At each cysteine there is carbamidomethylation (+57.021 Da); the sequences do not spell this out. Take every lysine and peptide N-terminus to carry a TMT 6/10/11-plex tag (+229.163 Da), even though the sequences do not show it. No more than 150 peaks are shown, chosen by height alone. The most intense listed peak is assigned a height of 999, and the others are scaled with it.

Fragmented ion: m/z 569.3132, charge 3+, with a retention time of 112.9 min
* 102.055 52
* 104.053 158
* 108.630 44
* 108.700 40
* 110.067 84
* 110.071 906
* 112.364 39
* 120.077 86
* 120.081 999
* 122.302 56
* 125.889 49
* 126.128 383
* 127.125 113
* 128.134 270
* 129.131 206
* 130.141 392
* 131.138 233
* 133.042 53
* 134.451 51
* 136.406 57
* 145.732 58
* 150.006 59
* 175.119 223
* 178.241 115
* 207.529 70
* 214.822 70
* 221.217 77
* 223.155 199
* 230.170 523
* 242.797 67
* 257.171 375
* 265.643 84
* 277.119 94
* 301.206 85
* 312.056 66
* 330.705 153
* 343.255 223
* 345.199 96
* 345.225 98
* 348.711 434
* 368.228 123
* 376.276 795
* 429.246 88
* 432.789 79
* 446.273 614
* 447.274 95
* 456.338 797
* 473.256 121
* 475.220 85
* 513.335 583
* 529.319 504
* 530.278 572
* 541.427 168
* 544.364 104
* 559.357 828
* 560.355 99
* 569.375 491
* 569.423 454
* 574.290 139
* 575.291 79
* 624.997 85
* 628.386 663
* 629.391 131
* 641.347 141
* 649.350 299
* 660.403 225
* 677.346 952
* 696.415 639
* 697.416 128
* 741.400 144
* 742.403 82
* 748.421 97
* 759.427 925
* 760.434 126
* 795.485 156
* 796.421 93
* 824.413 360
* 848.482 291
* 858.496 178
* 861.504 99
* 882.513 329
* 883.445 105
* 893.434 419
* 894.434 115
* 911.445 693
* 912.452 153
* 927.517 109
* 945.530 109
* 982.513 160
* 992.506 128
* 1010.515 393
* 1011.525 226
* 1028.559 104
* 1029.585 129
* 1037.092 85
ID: DQGFFSVHITGLR
Chance of being right: 0.99
Calculated mass: 1704.9150 Da
Share of listed intensity explained: 54%
Cleavages seen: 11 of 12
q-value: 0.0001
Source protein: Polymeric immunoglobulin receptor (PIGR, A0ABI7W8F2)
Taxon: Felis catus
Measured neutral mass: 1704.918 Da
Marked peaks:
mz,ion
175.119,y1
345.225,y3
446.273,y4
559.357,y5
696.415,y6
348.711,y6++
795.485,y7
882.513,y8
1029.585,y9
345.199,b1
473.256,b2
530.278,b3
677.346,b4
824.413,b5
911.445,b6
1010.515,b7
574.290,b8++
429.246,y4-NH3
893.434,b6-H2O
992.506,b7-H2O
649.350,a4
796.421,a5
110.071,Imm-H
120.081,Imm-F
230.170,intact tag
126.128,reporter ion
127.125,reporter ion
128.134,reporter ion
129.131,reporter ion
130.141,reporter ion
131.138,reporter ion
447.274,y4 isotope
560.355,y5 isotope
697.416,y6 isotope
894.434,b6-H2O isotope
912.452,b6 isotope
1011.525,b7 isotope

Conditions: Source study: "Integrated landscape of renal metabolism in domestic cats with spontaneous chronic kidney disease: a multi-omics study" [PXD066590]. Taxonomy: Felis catus. Recorded for this sample: material: kidney medulla. Protease for the digest: trypsin. These spectra were measured on Orbitrap Fusion Lumos.